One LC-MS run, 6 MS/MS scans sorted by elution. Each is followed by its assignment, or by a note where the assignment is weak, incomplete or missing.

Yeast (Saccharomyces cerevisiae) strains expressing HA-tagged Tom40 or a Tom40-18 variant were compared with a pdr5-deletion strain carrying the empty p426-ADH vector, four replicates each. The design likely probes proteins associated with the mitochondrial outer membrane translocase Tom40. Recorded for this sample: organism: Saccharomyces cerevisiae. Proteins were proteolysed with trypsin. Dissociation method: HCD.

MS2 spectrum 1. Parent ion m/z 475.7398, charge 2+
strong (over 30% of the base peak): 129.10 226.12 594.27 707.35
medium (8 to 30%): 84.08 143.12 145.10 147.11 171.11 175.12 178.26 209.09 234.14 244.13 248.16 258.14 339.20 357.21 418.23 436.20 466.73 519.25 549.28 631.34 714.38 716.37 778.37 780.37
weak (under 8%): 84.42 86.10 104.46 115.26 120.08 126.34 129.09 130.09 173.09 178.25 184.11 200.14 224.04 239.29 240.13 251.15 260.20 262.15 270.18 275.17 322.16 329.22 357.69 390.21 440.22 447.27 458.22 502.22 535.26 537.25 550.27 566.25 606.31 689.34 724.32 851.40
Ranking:
- DKLGTC[+71.0371]SR 90%
Assigned peaks:
84.08	imm. K-NH3
86.10	imm. L/I
143.12	internal-LG-CO
171.11	internal-LG
175.12	y1
226.12	b2-H2O
244.13	b2
258.14	b5 2+
262.15	y2
329.22	a3
339.20	b3-H2O
357.21	b3
418.23	y7 2+
436.20	y3
466.73	precursor-H2O 2+
537.25	y4
594.27	y5
707.35	y6

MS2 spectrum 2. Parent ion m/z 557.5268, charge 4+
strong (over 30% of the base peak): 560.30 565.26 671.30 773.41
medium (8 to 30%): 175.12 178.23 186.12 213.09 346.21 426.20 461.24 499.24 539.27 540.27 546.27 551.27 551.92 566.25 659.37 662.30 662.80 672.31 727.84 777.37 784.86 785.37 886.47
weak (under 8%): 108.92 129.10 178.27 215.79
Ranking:
- SAHHIHSASSNPDINVVDAQK 90%
Assigned peaks:
213.09	internal-PD
346.21	y3
461.24	y4
499.24	b10-H2O 2+
560.30	y5
565.26	b11 2+
659.37	y6
662.30	b13-H2O 2+
662.80	b13-NH3 2+
671.30	b13 2+
727.84	b14 2+
773.41	y7
784.86	b15 2+
785.37	b15 2+ 13C

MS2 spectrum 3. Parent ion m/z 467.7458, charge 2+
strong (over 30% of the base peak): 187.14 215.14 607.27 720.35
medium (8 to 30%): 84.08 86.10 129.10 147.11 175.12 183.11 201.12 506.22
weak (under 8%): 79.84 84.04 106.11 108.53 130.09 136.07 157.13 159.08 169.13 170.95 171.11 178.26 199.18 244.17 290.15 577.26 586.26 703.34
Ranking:
- TLITSEDR 98%
Assigned peaks:
84.04	imm. E-H2O
86.10	imm. L/I
175.12	y1
187.14	a2
215.14	b2
290.15	y2
506.22	y4
607.27	y5
720.35	y6

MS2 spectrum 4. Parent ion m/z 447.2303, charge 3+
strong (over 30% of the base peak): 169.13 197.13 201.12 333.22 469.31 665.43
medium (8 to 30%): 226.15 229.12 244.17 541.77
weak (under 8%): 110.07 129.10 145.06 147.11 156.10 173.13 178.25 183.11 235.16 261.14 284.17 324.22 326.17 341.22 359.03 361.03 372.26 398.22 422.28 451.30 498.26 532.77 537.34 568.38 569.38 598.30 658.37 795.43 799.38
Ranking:
- GSISAEHGIGFHK 90%
Assigned peaks:
110.07	imm. H
129.10	y1-H2O
145.06	b2
147.11	y1
284.17	y2
398.22	y7 2+
498.26	y9 2+
532.77	y10-H2O 2+
541.77	y10 2+
598.30	y11 2+
658.37	y6
795.43	y7

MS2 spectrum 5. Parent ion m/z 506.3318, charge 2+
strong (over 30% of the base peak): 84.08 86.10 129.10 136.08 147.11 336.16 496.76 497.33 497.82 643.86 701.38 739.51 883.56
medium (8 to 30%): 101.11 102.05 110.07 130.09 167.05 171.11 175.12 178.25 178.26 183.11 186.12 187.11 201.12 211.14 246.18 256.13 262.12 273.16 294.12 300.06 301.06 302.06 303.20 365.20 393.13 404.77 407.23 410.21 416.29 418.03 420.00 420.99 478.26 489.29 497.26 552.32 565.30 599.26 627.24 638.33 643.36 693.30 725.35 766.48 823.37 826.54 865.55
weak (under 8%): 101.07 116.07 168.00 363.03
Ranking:
- KGSPLLIGVK 99%
Assigned peaks:
84.08	imm. K-NH3
86.10	imm. L/I
101.11	a1
129.10	y1-H2O
130.09	y1-NH3
147.11	y1
171.11	internal-IG
186.12	b2
211.14	internal-PL
246.18	y2
256.13	b3-NH3
273.16	b3
303.20	y3
404.77	y8-H2O 2+
416.29	y4
497.33	precursor-H2O 2+
497.82	precursor-NH3 2+
739.51	y7
766.48	b8
826.54	y8
865.55	b9
883.56	y9

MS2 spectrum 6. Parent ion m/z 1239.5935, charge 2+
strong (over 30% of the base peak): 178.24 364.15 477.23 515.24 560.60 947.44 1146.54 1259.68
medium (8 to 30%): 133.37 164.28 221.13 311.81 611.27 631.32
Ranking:
- TFDLQSDANNILAQGEKDAAATAN 60%
Assigned peaks:
221.13	a2
364.15	b3
477.23	b4
947.44	y10
1146.54	y12